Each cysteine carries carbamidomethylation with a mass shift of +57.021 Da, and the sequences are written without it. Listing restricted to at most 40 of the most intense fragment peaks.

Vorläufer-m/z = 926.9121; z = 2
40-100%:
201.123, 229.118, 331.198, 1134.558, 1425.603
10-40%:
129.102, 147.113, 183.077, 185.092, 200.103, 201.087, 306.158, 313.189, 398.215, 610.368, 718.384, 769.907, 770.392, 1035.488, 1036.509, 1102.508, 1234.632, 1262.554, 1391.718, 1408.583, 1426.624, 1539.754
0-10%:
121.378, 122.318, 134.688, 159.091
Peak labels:
147.113  y1 +K
398.215  y3 +NH
610.368  y5 +VL
1102.508  y9
1262.554  y10 +C
1425.603  y11 +Y
229.118  b2 +DI
129.102  y1-H2O
1408.583  y11-NH3
201.123  a2
313.189  int(IAQ)
Best hit: DIAQYCDDFDVLNHK
How sure: confident, 99%
Modifications: only the fixed ones; Precursor error: -0.1 ppm; Matched intensity: 43%; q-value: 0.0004; From protein: Ubiquitin-like domain-containing CTD phosphatase 1 (LOC113498953, A0A7E5W461); Protein positions: 298-312; Species: Trichoplusia ni; Residues whose order the peaks leave open: D1-I2, A3-Q4, D7-D10, V11-L12, N13-H14

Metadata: Species listed for the study: Spodoptera frugiperda and Trichoplusia ni. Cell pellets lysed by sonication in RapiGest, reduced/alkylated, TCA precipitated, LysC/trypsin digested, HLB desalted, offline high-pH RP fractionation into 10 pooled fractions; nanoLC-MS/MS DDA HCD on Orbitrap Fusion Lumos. Experimental condition: strain: High Five; material: cells; extract: tryptic peptides, high pH reversed-phase prefractionated; method: MaxQuant Andromeda peak list, HCD FTMS. Enzyme used for proteolysis: trypsin. Fragments with a clear isotope pattern were recalculated as singly charged ions.